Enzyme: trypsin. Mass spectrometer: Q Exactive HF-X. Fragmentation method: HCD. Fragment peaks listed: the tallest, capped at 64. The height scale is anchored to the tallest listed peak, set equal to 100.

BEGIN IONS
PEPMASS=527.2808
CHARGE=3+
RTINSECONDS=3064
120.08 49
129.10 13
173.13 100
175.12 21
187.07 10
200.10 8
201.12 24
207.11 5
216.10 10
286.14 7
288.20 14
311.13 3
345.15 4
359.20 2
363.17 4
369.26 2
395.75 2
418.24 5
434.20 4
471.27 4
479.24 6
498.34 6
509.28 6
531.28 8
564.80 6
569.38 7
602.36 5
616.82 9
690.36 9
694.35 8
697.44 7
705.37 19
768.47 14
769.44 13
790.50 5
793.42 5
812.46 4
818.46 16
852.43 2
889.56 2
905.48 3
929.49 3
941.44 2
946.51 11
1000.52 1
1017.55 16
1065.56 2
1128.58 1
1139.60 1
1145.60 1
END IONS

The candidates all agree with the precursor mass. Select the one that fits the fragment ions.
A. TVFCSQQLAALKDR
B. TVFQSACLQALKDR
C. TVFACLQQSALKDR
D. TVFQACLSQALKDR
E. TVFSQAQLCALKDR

E; TVFSQAQLCALKDR.

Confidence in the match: 99%
Peaks accounted for:
120.08	F immonium
173.13	a2
175.12	y1
200.10	int QA
201.12	b2
216.10	int SQ
345.15	int FSQ-18
363.17	int FSQ
418.24	y3
434.20	int FSQA
509.28	y9^2
564.80	y10-17^2
602.36	y5
616.82	y11^2
690.36	y12^2
694.35	b13-18^2
705.37	y6
818.46	y7
929.49	y8-17
946.51	y8
1000.52	y9-17
1017.55	y9
1128.58	y10-17
1145.60	y10